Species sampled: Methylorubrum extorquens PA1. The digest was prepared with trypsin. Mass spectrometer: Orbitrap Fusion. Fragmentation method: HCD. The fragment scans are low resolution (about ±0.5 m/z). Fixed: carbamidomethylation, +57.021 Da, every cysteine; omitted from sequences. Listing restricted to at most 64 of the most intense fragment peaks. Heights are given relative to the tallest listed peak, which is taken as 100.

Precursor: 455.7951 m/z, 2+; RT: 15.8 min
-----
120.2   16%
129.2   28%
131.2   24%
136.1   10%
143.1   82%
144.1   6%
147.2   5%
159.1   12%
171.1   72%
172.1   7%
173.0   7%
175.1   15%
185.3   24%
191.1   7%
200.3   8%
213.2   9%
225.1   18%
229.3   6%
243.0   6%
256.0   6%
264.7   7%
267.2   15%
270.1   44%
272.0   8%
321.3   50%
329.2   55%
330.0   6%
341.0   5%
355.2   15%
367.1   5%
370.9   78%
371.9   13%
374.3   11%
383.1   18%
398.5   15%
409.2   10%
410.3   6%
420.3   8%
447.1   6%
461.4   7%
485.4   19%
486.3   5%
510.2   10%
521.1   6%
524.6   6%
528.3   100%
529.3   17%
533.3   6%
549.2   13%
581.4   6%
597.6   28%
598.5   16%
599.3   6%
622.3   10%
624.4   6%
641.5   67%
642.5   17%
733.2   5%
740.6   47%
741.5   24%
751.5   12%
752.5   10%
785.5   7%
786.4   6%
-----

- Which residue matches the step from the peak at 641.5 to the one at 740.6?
  Observed 99.1, residue mass 99.1, matched to valine (V).

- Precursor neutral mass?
  909.576 Da, the result of (m/z minus 1.00728) times 2.

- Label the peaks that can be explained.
  175.1 -> y1, 329.2 -> y3, 229.3 -> y4^2+, 528.3 -> y5, 264.7 -> y5^2+, 641.5 -> y6, 321.3 -> y6^2+, 740.6 -> y7, 370.9 -> y7^2+, 420.3 -> y8^2+, 171.1 -> b2, 270.1 -> b3, 383.1 -> b4, 624.4 -> y6-NH3, 143.1 -> a2, 529.3 -> y5 isotope, 642.5 -> y6 isotope, 741.5 -> y7 isotope

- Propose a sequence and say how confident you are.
  1) AVVLAKPGR (prob. 0.99)

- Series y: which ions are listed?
  y1, y3, y4, y5, y6, y7 and y8.

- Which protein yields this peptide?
  Cyclic nucleotide-binding protein (BK022_21830, A0A1S1P1D7), residues 54 to 62; it is shared, with other genes numbering 1.